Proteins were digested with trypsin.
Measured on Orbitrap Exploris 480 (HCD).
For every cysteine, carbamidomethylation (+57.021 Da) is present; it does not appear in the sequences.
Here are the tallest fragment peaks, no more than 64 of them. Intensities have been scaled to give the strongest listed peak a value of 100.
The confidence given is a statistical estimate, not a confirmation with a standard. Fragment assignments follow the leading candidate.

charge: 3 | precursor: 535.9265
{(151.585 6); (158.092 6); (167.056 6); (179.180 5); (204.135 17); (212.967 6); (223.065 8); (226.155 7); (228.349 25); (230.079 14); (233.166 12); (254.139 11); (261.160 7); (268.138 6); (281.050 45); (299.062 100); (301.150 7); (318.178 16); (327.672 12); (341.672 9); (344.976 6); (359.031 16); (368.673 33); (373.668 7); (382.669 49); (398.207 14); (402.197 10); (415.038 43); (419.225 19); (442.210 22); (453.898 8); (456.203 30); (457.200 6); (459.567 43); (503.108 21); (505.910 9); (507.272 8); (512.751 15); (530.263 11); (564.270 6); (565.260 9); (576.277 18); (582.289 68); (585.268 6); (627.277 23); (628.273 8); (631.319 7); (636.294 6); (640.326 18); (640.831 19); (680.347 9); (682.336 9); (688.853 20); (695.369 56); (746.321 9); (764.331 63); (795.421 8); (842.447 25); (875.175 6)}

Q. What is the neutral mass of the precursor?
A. It is 1604.758 Da, since (m/z − 1.00728) × 3 gives that value.

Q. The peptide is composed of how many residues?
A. A total of 15 residues.

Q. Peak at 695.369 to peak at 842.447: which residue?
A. Gap of 147.078 observed, consistent with residue mass 147.068 for phenylalanine (F).

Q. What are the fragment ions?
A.
204.14 y2 +GK
318.18 y3 +N
419.23 y4 +T
582.29 y5 +Y
695.37 y6 +L
842.45 y7 +F
576.28 y10(2+) +GDH
640.33 y11(2+) +K
688.85 y12(2+) +P
459.57 y12(3+)
230.08 b3 +GGD
627.28 b7
764.33 b8 +H
382.67 b8(2+)
456.20 b9(2+) +F
512.75 b10(2+) +L
301.15 y3-NH3
402.20 y4-NH3
564.27 y5-H2O
565.26 y5-NH3
631.32 y11-H2O(2+)
680.35 y12-NH3(2+)
746.32 b8-H2O
373.67 b8-H2O(2+)
585.27 b11-H2O(2+)
636.29 b12-NH3(2+)
226.16 int(PK)
233.17 int(FL-CO)
261.16 int(FL)
682.34 int(PKGDHF)
640.83 y11(2+) iso1

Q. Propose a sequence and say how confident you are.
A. GGDPKGDHFLYTNGK 0.99